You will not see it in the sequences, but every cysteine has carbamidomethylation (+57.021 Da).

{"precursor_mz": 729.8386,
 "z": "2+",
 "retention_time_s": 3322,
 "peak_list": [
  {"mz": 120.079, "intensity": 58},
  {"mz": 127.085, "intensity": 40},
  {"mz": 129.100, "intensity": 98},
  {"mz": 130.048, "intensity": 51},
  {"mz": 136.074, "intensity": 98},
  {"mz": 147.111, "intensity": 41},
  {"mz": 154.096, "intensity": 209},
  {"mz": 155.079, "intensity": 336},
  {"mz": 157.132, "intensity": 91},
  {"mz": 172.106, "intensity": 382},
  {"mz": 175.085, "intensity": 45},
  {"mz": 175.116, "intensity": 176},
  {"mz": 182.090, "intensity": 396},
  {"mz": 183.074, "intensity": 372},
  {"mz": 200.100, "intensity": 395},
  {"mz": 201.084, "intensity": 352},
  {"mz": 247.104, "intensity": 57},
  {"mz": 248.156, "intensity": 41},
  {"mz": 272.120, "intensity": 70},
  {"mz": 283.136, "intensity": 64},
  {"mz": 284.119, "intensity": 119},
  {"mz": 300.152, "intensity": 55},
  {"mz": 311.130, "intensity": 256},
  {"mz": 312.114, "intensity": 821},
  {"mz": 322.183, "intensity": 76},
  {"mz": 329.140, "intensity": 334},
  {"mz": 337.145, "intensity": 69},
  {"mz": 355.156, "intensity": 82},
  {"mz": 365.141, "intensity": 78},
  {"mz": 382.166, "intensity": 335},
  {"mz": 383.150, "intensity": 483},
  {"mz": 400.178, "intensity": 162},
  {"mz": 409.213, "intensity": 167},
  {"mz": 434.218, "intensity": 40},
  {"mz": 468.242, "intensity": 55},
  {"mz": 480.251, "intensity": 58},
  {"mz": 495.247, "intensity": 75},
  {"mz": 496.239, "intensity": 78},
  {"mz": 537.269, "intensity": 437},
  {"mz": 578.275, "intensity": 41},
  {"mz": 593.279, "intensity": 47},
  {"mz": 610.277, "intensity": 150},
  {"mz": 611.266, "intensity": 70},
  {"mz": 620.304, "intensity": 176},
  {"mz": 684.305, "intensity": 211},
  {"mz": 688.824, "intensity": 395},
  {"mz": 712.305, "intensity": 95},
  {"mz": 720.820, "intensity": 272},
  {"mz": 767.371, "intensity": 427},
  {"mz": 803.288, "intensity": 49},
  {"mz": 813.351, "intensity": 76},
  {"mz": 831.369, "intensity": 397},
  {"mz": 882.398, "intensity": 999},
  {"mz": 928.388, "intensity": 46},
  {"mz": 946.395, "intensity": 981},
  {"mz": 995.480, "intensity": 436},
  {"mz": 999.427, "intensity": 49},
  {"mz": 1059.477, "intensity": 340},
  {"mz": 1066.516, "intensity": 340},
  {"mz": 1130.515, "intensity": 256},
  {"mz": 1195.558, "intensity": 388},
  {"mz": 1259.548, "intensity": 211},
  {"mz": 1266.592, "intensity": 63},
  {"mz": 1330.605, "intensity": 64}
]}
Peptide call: QAEAIDFM[Oxidation]GASFR
Certainty: 99%
Mods: oxidation on M8; Calculated mass: 1457.6609 Da; Error: +1.2 ppm; Matched intensity: 81%; Bond coverage: 11 of 12; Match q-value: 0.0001; Measured neutral mass: 1457.663 Da
Matched peaks:
m/z 175.116: y1
m/z 322.183: y2
m/z 409.213: y3
m/z 480.251: y4
m/z 537.269: y5
m/z 684.305: y6
m/z 831.369: y7
m/z 946.395: y8
m/z 1059.477: y9
m/z 1130.515: y10
m/z 1259.548: y11
m/z 200.100: b2
m/z 329.140: b3
m/z 400.178: b4
m/z 620.304: y6-CH4SO
m/z 767.371: y7-CH4SO
m/z 882.398: y8-CH4SO
m/z 928.388: y8-H2O
m/z 995.480: y9-CH4SO
m/z 1066.516: y10-CH4SO
m/z 1195.558: y11-CH4SO
m/z 1266.592: y12-CH4SO
m/z 182.090: b2-H2O
m/z 183.074: b2-NH3
m/z 311.130: b3-H2O
m/z 312.114: b3-NH3
m/z 382.166: b4-H2O
m/z 383.150: b4-NH3
m/z 495.247: b5-H2O
m/z 610.277: b6-H2O
m/z 172.106: a2
m/z 720.820: precursor-H2O²⁺
m/z 201.084: AE internal
m/z 272.120: AEA internal
m/z 300.152: AID internal
m/z 120.079: imm(F)

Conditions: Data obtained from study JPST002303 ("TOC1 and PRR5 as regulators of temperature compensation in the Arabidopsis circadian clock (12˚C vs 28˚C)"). This one is from Arabidopsis thaliana. Proteolytic enzyme: trypsin. Acquired on Orbitrap Exploris 480 with HCD.